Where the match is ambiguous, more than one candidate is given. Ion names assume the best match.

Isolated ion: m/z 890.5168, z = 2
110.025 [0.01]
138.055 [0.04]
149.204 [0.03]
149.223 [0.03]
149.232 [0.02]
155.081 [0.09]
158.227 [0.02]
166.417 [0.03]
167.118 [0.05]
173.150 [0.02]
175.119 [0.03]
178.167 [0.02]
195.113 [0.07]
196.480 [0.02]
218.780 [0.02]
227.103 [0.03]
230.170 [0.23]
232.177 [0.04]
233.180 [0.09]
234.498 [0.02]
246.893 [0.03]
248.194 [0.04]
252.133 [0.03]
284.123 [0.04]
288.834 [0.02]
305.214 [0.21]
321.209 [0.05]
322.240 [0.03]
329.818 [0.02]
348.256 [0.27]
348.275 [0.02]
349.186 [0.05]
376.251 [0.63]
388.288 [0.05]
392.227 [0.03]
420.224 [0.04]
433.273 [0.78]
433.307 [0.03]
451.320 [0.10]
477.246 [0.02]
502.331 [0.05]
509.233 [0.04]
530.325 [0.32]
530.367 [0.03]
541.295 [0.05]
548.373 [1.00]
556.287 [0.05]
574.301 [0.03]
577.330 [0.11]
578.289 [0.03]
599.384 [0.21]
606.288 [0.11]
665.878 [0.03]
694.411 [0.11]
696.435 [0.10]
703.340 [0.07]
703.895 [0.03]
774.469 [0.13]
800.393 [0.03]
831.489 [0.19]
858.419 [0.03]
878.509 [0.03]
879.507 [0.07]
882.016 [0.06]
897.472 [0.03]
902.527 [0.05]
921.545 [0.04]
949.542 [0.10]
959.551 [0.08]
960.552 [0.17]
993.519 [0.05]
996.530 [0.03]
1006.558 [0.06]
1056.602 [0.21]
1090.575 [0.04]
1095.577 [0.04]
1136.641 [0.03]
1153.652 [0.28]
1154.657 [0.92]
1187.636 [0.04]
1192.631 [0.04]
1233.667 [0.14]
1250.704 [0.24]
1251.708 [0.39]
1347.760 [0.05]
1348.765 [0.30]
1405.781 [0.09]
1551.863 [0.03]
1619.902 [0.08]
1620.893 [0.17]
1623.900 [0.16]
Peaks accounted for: [(155.081, "internal GP"), (167.118, "internal PP-CO"), (195.113, "internal PP"), (227.103, "internal PE"), (252.133, "internal GPP"), (284.123, "internal GPE"), (305.214, "tag ion"), (348.256, "a1"), (349.186, "internal GPPP"), (376.251, "b1"), (420.224, "internal PPPGA"), (433.273, "b2"), (433.307, "y1-H2O"), (451.320, "y1"), (477.246, "internal PPPGAG"), (502.331, "a3"), (509.233, "internal PGAGPE"), (530.325, "b3"), (548.373, "y2"), (577.330, "y9²⁺"), (774.469, "y4"), (831.489, "y5"), (878.509, "b7"), (902.527, "y6"), (921.545, "a8"), (949.542, "b8"), (959.551, "y7"), (1006.558, "b9"), (1056.602, "y8"), (1153.652, "y9"), (1250.704, "y10"), (1347.760, "y11")]
Suggested sequence: [+304.2071]-AGPPPPGAGPEPK[+304.2071]
Confidence in the match: secure, 99%
Next best: none found
Mods: a TMTpro tag on the N-terminus and a TMTpro tag on K13 | Elemental formula: C69[13C]14H132N16[15N]4O22 | Calculated mass: 1779.0176 Da | Precursor error: +0.8 ppm | Intensity explained: 53% | Backbone bonds with an ion: 11 of 12 | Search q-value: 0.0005 | Source protein: Protein SCO1 homolog, mitochondrial (Sco1, Q5SUC9) | Organism: Mus musculus | Cleavage: one end was not made by the enzyme | Stretches of unproven order: P10-E11

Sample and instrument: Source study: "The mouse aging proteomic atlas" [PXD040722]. The sample is from Mus musculus. Sample details: strain: C57BL/6J; genotype: wild type; mixed in run: ages 6, 15, 24 and 30 months. Proteolysis: trypsin. Spectra from Orbitrap Fusion Lumos.